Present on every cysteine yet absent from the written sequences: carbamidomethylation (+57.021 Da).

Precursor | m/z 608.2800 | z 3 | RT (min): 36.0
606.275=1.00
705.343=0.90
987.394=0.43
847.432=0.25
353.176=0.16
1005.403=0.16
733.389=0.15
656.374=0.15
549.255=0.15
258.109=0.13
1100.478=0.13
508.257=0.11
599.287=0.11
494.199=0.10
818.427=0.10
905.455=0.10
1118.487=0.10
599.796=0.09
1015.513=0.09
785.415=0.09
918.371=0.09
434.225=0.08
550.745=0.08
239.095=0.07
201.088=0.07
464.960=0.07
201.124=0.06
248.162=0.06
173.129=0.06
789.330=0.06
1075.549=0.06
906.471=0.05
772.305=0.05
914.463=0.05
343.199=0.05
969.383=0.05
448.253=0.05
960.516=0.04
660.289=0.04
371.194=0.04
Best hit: ISQSEDEESIVGDGETK [99%]
Mods: none
Precursor mass error: +3.6 ppm
Explained intensity: 66%
Cleavages seen: 10 of 16
From protein: Stannin (SNN, O75324)
Protein positions: 41-57
Protein's organism: Homo sapiens
Neutral mass: 1821.818 Da
Order not fixed by the main ion series: I1-S2, Q3-D6, G14-E15, T16-K17
Interpreted peaks: 173.13: a2, 201.12: b2, 248.16: y2, 353.18: y7 2+, 434.23: y4, 549.26: y5, 606.28: y6, 660.29: b6, 705.34: y7, 772.31: b7-NH3, 789.33: b7, 818.43: y8, 905.46: y9, 918.37: b8, 987.39: b9-H2O, 1005.40: b9, 1100.48: b10-H2O, 1118.49: b10

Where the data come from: Taxonomy: Homo sapiens. The protease used was trypsin. Fragmentation | HCD.